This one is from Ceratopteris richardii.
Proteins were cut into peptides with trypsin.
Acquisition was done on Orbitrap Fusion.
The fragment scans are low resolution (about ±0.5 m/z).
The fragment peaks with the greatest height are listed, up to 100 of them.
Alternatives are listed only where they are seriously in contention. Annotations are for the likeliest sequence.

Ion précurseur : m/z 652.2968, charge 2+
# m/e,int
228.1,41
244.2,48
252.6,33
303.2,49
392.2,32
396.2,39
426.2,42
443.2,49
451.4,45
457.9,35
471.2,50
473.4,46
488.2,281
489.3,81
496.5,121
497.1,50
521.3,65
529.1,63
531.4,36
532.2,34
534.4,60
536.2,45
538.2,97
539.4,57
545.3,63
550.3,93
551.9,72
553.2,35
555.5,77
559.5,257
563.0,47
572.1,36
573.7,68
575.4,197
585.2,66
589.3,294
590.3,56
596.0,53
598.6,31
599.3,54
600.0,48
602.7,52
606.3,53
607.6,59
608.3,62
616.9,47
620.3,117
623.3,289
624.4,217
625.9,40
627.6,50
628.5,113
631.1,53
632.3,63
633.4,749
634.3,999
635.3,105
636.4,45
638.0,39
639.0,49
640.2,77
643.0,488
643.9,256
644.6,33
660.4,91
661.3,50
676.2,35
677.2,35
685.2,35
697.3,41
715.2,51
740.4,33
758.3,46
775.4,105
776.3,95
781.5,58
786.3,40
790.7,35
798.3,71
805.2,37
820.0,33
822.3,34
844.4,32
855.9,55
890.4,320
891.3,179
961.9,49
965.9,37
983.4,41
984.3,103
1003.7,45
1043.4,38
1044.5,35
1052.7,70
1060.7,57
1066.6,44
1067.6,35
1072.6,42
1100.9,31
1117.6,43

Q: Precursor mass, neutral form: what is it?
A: With 1.00728 as the proton mass, (m/z − 1.00728) × 2 = 1302.579 Da.

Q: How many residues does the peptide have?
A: 14 residues in total.

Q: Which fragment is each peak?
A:
303.2  y(3) +AGR
488.2  y(5) +GQ
589.3  y(6) +T
660.4  y(7) +A
775.4  y(8) +D
890.4  y(9) +D
1117.6  y(12) +GGL
559.5  y(12)^2
529.1  b(6)
715.2  b(8) +DA
471.2  y(5)-17
1043.4  y(11)-17
550.3  y(12)-18^2
396.2  b(5)-18
697.3  b(8)-18
798.3  b(9)-18
983.4  b(11)-18
984.3  b(11)-17
643.0  p-18^2
489.3  y(5) M+1
590.3  y(6) M+1
661.3  y(7) M+1
891.3  y(9) M+1

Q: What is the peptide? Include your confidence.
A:
- GEGGLDDATGQAGR (0.99)